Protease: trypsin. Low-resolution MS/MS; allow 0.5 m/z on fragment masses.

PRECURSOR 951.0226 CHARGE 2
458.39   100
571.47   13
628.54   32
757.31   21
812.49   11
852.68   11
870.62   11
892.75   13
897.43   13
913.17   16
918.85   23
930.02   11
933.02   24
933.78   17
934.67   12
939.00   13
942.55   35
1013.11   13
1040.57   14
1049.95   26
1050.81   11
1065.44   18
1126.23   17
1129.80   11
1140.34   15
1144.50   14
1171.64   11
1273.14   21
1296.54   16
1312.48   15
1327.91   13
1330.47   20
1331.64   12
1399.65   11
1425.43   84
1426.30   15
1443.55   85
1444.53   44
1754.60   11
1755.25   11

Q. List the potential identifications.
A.
  ETVSTLVMGILEGLPDVK [99%]

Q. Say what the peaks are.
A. 458.39 -> y4; 571.47 -> y5; 628.54 -> y6; 757.31 -> y7; 870.62 -> y8; 1040.57 -> y10; 1144.50 -> b11; 1171.64 -> y11; 1312.48 -> b13-18; 1330.47 -> b13; 1331.64 -> b13 iso1; 1443.55 -> b14; 1444.53 -> b14 iso1

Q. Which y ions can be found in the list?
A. y4, y5, y6, y7, y8, y10 and y11.